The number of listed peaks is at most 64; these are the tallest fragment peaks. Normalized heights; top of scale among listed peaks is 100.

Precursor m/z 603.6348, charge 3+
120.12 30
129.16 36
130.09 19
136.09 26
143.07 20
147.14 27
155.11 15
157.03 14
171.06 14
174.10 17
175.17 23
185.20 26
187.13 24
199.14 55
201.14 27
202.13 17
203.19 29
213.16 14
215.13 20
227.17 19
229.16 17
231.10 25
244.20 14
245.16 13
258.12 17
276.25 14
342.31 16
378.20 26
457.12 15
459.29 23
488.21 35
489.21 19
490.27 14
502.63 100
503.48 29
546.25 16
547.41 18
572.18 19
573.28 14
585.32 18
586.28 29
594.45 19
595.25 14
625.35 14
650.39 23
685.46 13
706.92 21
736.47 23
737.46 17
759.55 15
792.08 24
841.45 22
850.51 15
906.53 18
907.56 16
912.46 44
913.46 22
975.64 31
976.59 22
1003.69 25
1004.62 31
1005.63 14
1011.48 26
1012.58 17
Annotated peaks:
129.16  y1-H2O
147.14  y1
199.14  a2
227.17  b2
258.12  y2-H2O
276.25  y2
342.31  b3
457.12  y8 2+ or y12 3+
488.21  y4
625.35  y5
792.08  y14 2+
841.45  y7
912.46  y8
913.46  y8 isotope
1011.48  y9
1012.58  y9 isotope
Best match: LLDVEDLVASEHPDEK - secure, 99%
Mods: none; Error: -0.8 ppm; Bond coverage: 9 of 15; From protein: Calponin-homology (CH) domain-containing protein (A0A913XUK2); Precursor neutral mass: 1807.883 Da

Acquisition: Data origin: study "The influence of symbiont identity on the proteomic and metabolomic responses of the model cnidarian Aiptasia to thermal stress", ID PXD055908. The biological material was derived from Exaiptasia diaphana. Host fraction separated from symbionts by centrifugation, freeze-dried; proteins from metabolite-extraction pellet by filter-aided prep (SDC, reduction, alkylation, trypsin), C18 desalting; nanoLC C18 gradient, Orbitrap Fusion Lumos DDA top-20 HCD, ion-trap MS2. Sample details: material: host tissue fraction (symbionts removed). Protease for the digest: trypsin. Instrument: Orbitrap Fusion Lumos, HCD. Fragment tolerance: 0.5 m/z.